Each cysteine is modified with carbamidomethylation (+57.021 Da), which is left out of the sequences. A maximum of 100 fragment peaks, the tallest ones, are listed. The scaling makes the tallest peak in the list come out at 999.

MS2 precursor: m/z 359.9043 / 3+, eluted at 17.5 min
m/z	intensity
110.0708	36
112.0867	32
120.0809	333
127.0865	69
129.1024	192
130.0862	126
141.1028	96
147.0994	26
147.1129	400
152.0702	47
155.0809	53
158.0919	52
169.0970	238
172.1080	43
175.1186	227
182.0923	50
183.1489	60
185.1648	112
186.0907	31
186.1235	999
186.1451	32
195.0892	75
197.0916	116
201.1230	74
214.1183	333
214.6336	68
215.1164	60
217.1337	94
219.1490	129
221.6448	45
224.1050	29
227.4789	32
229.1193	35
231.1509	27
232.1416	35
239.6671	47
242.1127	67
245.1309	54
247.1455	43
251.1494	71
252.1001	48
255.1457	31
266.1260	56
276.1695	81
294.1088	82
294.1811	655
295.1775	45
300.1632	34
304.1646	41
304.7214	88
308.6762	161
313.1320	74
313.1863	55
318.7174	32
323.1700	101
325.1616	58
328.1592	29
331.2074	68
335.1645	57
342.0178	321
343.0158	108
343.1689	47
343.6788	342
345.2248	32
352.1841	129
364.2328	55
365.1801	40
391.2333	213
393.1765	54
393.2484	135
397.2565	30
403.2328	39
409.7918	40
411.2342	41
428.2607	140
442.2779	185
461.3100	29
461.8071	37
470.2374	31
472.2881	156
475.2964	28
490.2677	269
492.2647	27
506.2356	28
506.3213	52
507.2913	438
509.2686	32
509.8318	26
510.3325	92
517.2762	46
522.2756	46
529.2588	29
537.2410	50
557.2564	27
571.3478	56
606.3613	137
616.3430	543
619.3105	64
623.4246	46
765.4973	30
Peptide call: RRPILPIGR
Confidence: strong, 90%
Other possibilities: none in contention
Modified residues: none
Chemical formula: C48H88N18O10
Calculated mass: 1076.6931 Da
Error: -1.9 ppm
Matched intensity: 8%
From protein: Gasdermin C (GSDMC, Q2KJ26)
Taxon: Bos taurus
Measured neutral mass: 1076.691 Da
Order not shown by the fragments: P3-L5
Peak assignments:
112.0867	imm. R-17
158.0919	y1-17
175.1186	y1
215.1164	y2-17
221.6448	y4^2+
232.1416	y2
318.7174	b5^2+
345.2248	y3
442.2779	y4
461.3100	y8^2+
506.3213	b4-17
765.4973	y7

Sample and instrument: The specimen is from Bos taurus. Recorded for this sample: strain: Holstein; material: rumen epithelium. The enzyme used for digestion was trypsin. Fragmentation: HCD; instrument: Q Exactive HF.